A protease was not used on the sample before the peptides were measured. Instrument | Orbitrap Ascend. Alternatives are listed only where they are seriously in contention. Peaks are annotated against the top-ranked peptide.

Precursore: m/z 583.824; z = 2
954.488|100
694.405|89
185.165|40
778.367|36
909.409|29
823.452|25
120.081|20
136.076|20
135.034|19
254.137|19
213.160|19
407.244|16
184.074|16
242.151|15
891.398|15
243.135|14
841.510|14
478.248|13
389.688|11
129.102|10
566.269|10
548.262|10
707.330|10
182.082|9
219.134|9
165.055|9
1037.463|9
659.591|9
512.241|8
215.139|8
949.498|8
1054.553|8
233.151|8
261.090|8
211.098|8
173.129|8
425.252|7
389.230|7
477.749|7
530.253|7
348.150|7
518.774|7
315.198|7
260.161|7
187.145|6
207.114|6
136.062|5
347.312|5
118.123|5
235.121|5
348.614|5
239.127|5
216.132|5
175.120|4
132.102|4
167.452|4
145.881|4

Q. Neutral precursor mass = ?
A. The neutral mass is 1165.633 Da, from (m/z − 1.00728) × 2.

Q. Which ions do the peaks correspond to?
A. y1 175.12 | y5 694.41 | y6 823.45 | y7 954.49 | y7^2+ 477.75 | b2 213.16 | y8-NH3^2+ 518.77 | a2 185.17 | imm F 120.08

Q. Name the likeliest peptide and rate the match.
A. {"IVMEPFFKR": "95%"}

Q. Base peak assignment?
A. m/z 954.488 is y7: the last 7 residues (MEPFFKR), charge 1+.